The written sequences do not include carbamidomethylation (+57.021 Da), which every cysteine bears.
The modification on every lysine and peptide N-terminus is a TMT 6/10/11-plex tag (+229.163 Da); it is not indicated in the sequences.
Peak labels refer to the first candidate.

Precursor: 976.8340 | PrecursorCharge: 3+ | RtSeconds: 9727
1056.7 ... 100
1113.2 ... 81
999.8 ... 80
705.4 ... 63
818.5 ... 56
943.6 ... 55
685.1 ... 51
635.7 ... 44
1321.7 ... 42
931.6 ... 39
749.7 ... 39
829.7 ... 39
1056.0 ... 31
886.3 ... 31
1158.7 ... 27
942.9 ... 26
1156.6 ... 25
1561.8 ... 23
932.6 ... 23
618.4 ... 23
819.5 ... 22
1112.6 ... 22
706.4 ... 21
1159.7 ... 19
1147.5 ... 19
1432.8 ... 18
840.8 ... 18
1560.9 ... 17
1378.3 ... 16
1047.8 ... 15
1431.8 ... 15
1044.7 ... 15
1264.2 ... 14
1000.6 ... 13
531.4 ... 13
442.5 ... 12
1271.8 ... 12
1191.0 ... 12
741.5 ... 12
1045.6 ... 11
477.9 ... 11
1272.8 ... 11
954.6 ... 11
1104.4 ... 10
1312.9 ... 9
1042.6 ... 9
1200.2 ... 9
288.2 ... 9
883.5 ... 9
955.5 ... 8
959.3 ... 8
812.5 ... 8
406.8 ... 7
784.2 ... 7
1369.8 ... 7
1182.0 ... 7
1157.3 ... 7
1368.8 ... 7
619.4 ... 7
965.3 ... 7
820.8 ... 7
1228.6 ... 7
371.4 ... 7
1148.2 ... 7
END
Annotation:
m/z 288.2: y2
m/z 371.4: b4++
m/z 406.8: b5++
m/z 442.5: b6++
m/z 477.9: b7++
m/z 531.4: y5
m/z 618.4: y6
m/z 619.4: y6 M+1
m/z 635.7: b11++
m/z 685.1: b12++
m/z 705.4: y7
m/z 706.4: y7 M+1
m/z 741.5: b4
m/z 749.7: b13++
m/z 812.5: b5
m/z 818.5: y8
m/z 819.5: y8 M+1
m/z 829.7: b14++
m/z 883.5: b6
m/z 886.3: b15++
m/z 931.6: y9
m/z 932.6: y9 M+1
m/z 942.9: b16++
m/z 954.6: b7
m/z 999.8: b17++
m/z 1044.7: y10
m/z 1045.6: y10 M+1
m/z 1056.0: b18++
m/z 1112.6: b19++
m/z 1158.7: y11
m/z 1159.7: y11 M+1
m/z 1228.6: b22++
m/z 1271.8: y12
m/z 1272.8: y12 M+1
m/z 1368.8: b12
m/z 1431.8: y13
m/z 1560.9: y14
Proposed peptide: TCLHAAASGGNVECLNLLLSSGADLR 99%
Modifications: only the fixed ones; Formula: C119[13C]4H207N36[15N]O41S2; Calculated mass: 2927.4796 Da; Precursor error: +0.2 ppm; Intensity explained: 61%; Backbone bonds with an ion: 17 of 25; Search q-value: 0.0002; From protein: Serine/threonine-protein phosphatase 6 regulatory ankyrin repeat subunit C (ANKRD52, Q8NB46); Precursor neutral mass: 2927.480 Da

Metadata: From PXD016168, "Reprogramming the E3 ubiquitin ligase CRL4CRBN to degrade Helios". Organism(s): Homo sapiens. Experimental condition: run type: fraction series; strain: Jurkat; material: cells; health: T-cell acute lymphoblastic leukemia cell line; time: 4 hours; tmt channels: vehicle (DMSO) x3, ALV1 1 µM, ALV2 1 µM; fraction: 23. Digestion: trypsin. Spectra were recorded on Orbitrap Fusion Lumos using CID fragmentation. Fragment masses are of low resolution, good to about 0.5 m/z.